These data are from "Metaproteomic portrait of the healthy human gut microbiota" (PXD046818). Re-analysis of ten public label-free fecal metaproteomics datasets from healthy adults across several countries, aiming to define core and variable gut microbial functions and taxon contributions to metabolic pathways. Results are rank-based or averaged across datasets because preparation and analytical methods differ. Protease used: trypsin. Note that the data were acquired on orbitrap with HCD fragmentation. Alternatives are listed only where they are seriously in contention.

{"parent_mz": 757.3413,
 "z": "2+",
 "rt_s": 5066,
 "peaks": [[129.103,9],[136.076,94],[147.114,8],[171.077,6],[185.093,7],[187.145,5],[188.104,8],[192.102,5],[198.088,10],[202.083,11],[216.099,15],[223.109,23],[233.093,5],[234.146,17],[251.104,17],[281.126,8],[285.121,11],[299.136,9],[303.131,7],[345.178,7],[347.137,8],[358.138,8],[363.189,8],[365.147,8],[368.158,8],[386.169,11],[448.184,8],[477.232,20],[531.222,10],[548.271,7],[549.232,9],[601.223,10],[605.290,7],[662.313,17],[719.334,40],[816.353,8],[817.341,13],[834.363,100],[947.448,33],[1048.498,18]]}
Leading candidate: YSNTSIN[Deamidated]GAGANESK
Reliability: 0.90
Other contenders: none
Modifications: deamidation on N7
Chemical formula: C61H96N18O27
Calculated mass: 1512.6692 Da
Observed mass: 1512.668 Da
Residues whose order the peaks leave open: Y1-S2, S5-A9
Fragment ions: y(1)-18 = 129.103, Y immonium = 136.076, y(1) = 147.114, internal-NT-28 = 188.104, internal-NT-18 = 198.088, internal-SN = 202.083, internal-NT = 216.099, a(2) = 223.109, b(2)-18 = 233.093, y(2) = 234.146, b(2) = 251.104, internal-SNT-18 = 285.121, internal-SNT = 303.131, y(3)-18 = 345.178, b(3)-18 = 347.137, y(3) = 363.189, b(3) = 365.147, b(4)-18 = 448.184, y(4) = 477.232, y(5) = 548.271, y(6) = 605.290, y(11) = 1048.498